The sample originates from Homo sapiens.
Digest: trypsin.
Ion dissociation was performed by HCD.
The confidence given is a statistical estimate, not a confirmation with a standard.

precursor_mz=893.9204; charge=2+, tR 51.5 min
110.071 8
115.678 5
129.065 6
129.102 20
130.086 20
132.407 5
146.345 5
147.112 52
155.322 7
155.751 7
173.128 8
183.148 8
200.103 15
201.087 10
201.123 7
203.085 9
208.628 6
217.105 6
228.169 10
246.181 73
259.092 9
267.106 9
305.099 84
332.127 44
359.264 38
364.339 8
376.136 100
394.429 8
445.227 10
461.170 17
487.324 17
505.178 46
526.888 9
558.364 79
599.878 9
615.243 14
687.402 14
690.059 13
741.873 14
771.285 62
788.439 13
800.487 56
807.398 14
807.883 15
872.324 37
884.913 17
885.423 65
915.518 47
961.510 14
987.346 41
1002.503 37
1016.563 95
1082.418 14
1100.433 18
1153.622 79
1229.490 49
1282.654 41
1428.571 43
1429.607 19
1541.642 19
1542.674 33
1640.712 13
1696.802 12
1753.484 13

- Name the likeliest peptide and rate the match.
  [+42.0106]-MMAEEHTDLEAQIVK
Assignment confidence: very strong, 99%
Runners-up: none

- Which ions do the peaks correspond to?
  * 110.071 = imm H
* 129.102 = y1-H2O
* 130.086 = y1-NH3
* 147.112 = y1
* 200.103 = internal-AQ
* 201.087 = internal-AE
* 203.085 = internal-MA
* 228.169 = y2-H2O
* 246.181 = y2
* 259.092 = internal-EE
* 267.106 = internal-EH
* 305.099 = b2
* 332.127 = internal-MAE
* 359.264 = y3
* 376.136 = b3
* 461.170 = internal-MAEE
* 487.324 = y4
* 505.178 = b4
* 558.364 = y5
* 615.243 = b10 2+
* 687.402 = y6
* 741.873 = y13 2+
* 771.285 = b6
* 800.487 = y7
* 807.398 = y14 2+
* 872.324 = b7
* 884.913 = p-H2O 2+
* 915.518 = y8
* 987.346 = b8
* 1016.563 = y9
* 1082.418 = b9-H2O
* 1100.433 = b9
* 1153.622 = y10
* 1229.490 = b10
* 1282.654 = y11
* 1428.571 = b12
* 1541.642 = b13
* 1640.712 = b14